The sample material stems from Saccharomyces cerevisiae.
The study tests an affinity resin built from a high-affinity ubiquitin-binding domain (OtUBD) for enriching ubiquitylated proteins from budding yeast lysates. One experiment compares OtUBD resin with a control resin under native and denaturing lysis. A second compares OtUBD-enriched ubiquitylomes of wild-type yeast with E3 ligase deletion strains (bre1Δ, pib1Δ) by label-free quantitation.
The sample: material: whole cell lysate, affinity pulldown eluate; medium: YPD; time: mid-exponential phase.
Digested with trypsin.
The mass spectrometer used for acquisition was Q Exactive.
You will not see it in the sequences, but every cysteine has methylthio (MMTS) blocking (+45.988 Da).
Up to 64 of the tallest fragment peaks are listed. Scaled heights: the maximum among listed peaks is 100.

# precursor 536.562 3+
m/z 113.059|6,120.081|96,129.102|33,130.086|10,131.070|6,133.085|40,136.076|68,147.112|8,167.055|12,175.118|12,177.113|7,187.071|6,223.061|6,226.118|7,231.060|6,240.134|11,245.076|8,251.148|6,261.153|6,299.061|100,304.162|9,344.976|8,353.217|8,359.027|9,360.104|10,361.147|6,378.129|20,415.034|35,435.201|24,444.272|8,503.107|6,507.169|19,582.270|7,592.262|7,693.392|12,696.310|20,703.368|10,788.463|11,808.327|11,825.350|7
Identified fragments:
175.118 y(1) +R
304.162 y(2) +E
435.201 y(3) +M
582.270 y(4) +F
696.310 y(5) +N
825.350 y(6) +E
378.129 b(3) +FDD
507.169 b(4) +E
808.327 y(6)-NH3
231.060 internal-DD
245.076 internal-DE
360.104 internal-DDE
120.081 imm. F
136.076 imm. Y
Likeliest peptide: FDDEIYENFMER
Probability: 99%
Chemical formula: C71H98N16O25S
Theoretical neutral mass: 1606.6610 Da
Cleavages seen: 8 of 11
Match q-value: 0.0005
From protein: Protein PBDC1 homolog (YPL225W, Q08971)
Residues: 47-58
Measured neutral mass: 1606.664 Da